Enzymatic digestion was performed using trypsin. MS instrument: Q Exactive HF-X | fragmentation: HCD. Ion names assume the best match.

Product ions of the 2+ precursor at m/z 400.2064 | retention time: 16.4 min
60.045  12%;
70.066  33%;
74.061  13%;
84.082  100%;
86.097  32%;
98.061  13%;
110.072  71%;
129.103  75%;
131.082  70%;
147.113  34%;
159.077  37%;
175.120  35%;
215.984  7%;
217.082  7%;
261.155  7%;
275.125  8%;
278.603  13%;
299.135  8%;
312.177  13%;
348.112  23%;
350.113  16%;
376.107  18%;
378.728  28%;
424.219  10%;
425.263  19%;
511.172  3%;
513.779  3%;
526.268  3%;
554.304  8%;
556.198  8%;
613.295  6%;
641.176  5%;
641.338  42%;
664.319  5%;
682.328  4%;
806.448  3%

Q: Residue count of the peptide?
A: 7 amino acid residues.

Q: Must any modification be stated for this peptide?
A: The answer is no.

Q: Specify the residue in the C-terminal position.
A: R = arginine.

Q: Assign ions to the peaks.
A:
y1 +R	175.120
y2 +H	312.177
y3 +L	425.263
y4 +E	554.304
y5 +S	641.338
b2 +SA	159.077
a1	60.045
a2	131.082
SE internal	217.082
immonium L/I	86.097
immonium H	110.072

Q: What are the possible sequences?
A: SASELHR
Estimated probability: 99%
Competing matches: none

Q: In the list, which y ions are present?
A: y1, y2, y3, y4 and y5.

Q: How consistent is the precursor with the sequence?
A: Taking 400.2065 as the calculated m/z, the error equals -0.2 ppm.

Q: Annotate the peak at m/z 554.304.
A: At m/z 554.304: y4, corresponding to the last 4 residues (ELHR), charge 1+.